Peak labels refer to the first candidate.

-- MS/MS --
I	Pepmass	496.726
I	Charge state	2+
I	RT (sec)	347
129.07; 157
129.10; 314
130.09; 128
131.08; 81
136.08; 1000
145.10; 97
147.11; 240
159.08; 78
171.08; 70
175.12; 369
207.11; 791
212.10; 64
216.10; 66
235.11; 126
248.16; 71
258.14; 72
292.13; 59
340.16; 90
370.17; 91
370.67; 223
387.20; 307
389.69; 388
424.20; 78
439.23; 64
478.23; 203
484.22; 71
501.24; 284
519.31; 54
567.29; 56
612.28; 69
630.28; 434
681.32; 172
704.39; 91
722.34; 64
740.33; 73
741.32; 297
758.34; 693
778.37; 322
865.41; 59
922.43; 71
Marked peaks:
mz,ion
175.12,y1
387.20,y3
501.24,y4
630.28,y5
758.34,y6
235.11,b2
370.17,y3-NH3
484.22,y4-NH3
612.28,y5-H2O
740.33,y6-H2O
741.32,y6-NH3
370.67,y6-H2O²⁺
207.11,a2
212.10,internal-NP
292.13,internal-YQ
136.08,imm. Y
Putative peptide: AYQENPDR - secure, 99%
Chemical formula: C41H61N13O16; Intensity explained: 62%; Bond coverage: 5 of 7; Observed mass: 991.437 Da; Residues the ladder does not order: A1-Y2, P6-D7
Likely interfering peptide: AGSPNQYEK, 2+, precursor 497.24. Ions: b2 129.07, y1 147.11, b3 216.10, y5 681.32, y6 778.37, y8 922.43

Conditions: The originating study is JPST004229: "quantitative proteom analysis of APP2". Taxon: Arabidopsis thaliana. Protease for the digest: trypsin. Precursors were fragmented using HCD; instrument: Orbitrap Exploris 480.